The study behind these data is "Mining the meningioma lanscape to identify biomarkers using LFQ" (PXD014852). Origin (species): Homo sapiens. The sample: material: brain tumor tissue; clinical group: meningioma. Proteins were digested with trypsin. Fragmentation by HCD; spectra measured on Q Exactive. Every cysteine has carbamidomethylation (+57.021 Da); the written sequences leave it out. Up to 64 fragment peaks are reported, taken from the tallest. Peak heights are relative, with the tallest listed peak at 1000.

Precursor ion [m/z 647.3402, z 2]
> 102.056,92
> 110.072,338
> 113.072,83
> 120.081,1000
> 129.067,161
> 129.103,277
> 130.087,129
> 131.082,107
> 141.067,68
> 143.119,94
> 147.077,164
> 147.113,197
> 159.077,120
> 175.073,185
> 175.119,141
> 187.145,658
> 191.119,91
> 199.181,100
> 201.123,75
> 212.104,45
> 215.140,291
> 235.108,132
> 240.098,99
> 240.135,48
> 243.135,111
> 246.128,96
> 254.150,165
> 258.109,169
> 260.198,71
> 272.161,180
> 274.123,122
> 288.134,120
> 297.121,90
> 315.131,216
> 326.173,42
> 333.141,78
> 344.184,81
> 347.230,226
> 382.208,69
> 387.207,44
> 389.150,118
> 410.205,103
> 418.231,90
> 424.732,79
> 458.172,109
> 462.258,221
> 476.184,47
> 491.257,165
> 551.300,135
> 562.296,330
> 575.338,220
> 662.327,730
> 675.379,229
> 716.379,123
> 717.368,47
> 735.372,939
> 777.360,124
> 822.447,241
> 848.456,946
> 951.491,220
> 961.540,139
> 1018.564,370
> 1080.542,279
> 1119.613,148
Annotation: 147.113 [y1], 260.198 [y2], 347.230 [y3], 462.258 [y4], 575.338 [y5], 735.372 [y6], 848.456 [y7], 424.732 [y7++], 961.540 [y8], 1018.564 [y9], 1119.613 [y10], 175.073 [b2], 333.141 [b4], 129.103 [y1-H2O], 130.087 [y1-NH3], 717.368 [y6-H2O], 551.300 [y10-H2O++], 258.109 [b3-H2O], 315.131 [b4-H2O], 147.077 [a2], 254.150 [TGL-H2O internal], 272.161 [TGL internal], 387.207 [LIC internal], 389.150 [CID internal], 476.184 [CIDS internal]
Ranked matches:
* SSTGLICIDSLK (0.99)
Theoretical neutral mass: 1292.6646 Da
Mass error: +1.0 ppm
Intensity explained: 43%
Protein: Fibrillin-2 (FBN2, P35556)
Position in protein: 884-895
Protein's organism: Homo sapiens
Measured neutral mass: 1292.666 Da
Specificity: one end was not made by the enzyme
Order not shown by the fragments: none